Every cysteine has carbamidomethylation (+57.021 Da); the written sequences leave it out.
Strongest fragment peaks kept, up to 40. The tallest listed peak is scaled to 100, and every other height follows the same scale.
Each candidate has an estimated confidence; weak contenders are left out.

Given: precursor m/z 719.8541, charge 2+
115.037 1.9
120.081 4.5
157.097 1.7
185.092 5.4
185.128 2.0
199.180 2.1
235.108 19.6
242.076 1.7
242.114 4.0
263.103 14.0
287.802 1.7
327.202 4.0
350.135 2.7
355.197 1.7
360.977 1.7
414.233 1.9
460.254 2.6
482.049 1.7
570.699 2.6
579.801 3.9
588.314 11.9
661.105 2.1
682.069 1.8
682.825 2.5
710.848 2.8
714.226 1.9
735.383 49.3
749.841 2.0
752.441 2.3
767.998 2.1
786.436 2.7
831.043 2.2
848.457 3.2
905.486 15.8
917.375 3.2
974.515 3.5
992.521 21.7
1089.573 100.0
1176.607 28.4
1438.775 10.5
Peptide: DFSPSGIFGAFQR[Label:13C(6)15N(4)]
Reliability: 0.99
Calculated mass: 1437.6916 Da | Error: +1.4 ppm | Intensity explained: 84% | Bond coverage: 8 of 12 | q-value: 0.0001 | Source protein: ATP synthase F(0) complex subunit f, mitochondrial (ATP5MF, P56134) | Protein positions: 34-46 | Species: Homo sapiens
Interpreted peaks:
immonium F: 120.08
internal-SP-CO: 157.10
internal-SP: 185.09
y1: 185.13
a2: 235.11
internal-PSG: 242.11
b2: 263.10
b3: 350.14
internal-PSGI: 355.20
y3: 460.25
y11-H2O^2: 579.80
y5: 588.31
parent-H2O^2: 710.85
y6: 735.38
y8: 905.49
y9-H2O: 974.52
y9: 992.52
y10: 1089.57
y11: 1176.61

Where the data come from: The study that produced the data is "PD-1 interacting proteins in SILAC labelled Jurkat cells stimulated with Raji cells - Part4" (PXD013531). The sample was taken from Homo sapiens. The peptides come from proteins digested with trypsin. The data come from Orbitrap Fusion Lumos. Note that fragments of known charge are reported as if singly charged.